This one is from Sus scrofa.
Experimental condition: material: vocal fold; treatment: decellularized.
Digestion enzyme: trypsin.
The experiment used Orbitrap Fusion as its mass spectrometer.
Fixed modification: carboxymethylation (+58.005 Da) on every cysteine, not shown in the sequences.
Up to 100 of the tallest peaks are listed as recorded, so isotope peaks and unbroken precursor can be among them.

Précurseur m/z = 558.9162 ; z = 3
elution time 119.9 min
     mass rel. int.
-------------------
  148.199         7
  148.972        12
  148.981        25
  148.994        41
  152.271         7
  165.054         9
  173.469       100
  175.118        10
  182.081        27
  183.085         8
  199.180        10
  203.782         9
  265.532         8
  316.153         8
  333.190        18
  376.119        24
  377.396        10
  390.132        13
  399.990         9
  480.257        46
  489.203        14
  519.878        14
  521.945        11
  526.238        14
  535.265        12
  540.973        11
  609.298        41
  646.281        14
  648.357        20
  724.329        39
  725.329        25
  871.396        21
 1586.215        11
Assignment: VCDLLSDFDEFSAR (prob. 0.99)
Modified residues: only the fixed ones; Theoretical neutral mass: 1673.7243 Da; Intensity explained: 40%; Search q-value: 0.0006; Residues whose order the peaks leave open: V1-D3, L5-D7, S12-A13
Peaks accounted for: 175.118 is y1; 316.153 is int LSD; 333.190 is y3; 376.119 is b3; 390.132 is int CDL; 480.257 is y4; 489.203 is b4; 609.298 is y5; 724.329 is y6; 725.329 is y6 M+1; 871.396 is y7